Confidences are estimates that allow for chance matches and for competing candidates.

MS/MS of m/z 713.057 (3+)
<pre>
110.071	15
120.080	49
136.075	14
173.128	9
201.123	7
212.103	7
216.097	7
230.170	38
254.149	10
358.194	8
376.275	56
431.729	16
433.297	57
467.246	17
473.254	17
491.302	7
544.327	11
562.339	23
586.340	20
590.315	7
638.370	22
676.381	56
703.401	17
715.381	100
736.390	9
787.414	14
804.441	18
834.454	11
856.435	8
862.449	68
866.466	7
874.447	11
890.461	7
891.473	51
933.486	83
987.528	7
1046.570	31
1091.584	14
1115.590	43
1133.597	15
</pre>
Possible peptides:
  (+229.16)-NEIEFALSISQNEGK(+229.16): almost certain, 99%
Mods: a TMT 6/10/11-plex tag on the N-terminus and a TMT 6/10/11-plex tag on K15
Theoretical neutral mass: 2136.1468 Da
Share of listed intensity explained: 83%
Protein: Aminopeptidase (ERAP1, A0ABI7WVQ6)
Residues: 835-849
Taxon: Felis catus
Order taken from the database: N1-E2
Peaks accounted for: 120.080 = imm(F) | 173.128 = int. LS-CO | 201.123 = int. LS | 216.097 = int. SQ | 230.170 = cleaved tag | 376.275 = y1+ | 433.297 = y2+ | 473.254 = b2+ | 544.327 = y3-H2O+ | 562.339 = y3+ | 586.340 = b3+ | 676.381 = y4+ | 715.381 = b4+ | 787.414 = y5-NH3+ | 804.441 = y5+ | 834.454 = a5+ | 862.449 = b5+ | 874.447 = y6-NH3+ | 891.473 = y6+ | 933.486 = b6+ | 987.528 = y7-NH3+ | 1046.570 = b7+ | 1091.584 = y8+ | 1115.590 = b8-H2O+ | 1133.597 = b8+
Another precursor seems to contribute: (+229.16)-LC(+57.02)SLYENDC(+57.02)IFDK(+229.16), 3+, precursor 712.36. Ions: 491.302 = y2+ | 590.315 = b3+ | 638.370 = y3+ | 703.401 = b4+ | 866.466 = b5+

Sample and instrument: Sample: Felis catus. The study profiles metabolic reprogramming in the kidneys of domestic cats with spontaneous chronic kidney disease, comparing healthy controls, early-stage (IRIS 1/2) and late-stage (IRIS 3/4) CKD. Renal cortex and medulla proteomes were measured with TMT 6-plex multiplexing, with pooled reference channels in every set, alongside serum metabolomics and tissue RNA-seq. Sample details: material: kidney cortex. Digest: trypsin. Spectra were acquired on Orbitrap Fusion Lumos.